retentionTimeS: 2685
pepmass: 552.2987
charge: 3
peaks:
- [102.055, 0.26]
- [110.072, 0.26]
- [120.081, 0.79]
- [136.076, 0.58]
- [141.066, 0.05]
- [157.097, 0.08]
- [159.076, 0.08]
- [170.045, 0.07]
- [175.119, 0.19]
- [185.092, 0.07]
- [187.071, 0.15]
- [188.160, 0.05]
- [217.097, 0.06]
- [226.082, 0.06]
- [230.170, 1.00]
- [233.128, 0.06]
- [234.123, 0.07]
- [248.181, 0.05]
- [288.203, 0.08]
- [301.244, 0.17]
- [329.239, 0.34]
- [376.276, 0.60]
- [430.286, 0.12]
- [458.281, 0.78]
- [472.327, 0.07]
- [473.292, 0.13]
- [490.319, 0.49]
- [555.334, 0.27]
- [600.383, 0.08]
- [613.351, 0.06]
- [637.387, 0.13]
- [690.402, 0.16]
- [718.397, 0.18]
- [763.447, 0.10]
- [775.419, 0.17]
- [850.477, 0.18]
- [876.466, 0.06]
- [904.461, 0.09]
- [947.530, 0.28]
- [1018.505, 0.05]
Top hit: [+229.1629]-VEPYGENFNK[+229.1629]
ID confidence: almost certain, 99%
Chemical formula: C70[13C]8H117N15[15N]2O22
Calculated monoisotopic mass: 1653.8768 Da
Bonds covered: 9 of 9
Source protein: Apolipoprotein A-IV (APOA4, P06727)
Location: 307-316
Protein's organism: Homo sapiens
Labelled peaks: 102.06 (immonium E) | 120.08 (immonium F) | 136.08 (immonium Y) | 159.08 (internal-GE-CO) | 187.07 (internal-GE) | 230.17 (intact tag) | 301.24 (a1) | 329.24 (b1) | 376.28 (y1) | 430.29 (a2) | 458.28 (b2) | 473.29 (y2-NH3) | 490.32 (y2) | 555.33 (b3) | 637.39 (y3) | 690.40 (a4) | 718.40 (b4) | 775.42 (b5) | 876.47 (a6) | 904.46 (b6) | 1018.51 (b7)

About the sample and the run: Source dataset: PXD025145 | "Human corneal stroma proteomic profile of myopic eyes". Species of origin: Homo sapiens. Sample conditions: run type: fraction series; material: corneal stroma tissue (surgical lenticule); clinical group: myopia; tmt channels: low myopia (3 pools) and high myopia (3 pools); fraction: fraction 5. The protease here was trypsin. Precursors were fragmented using HCD; instrument: Q Exactive.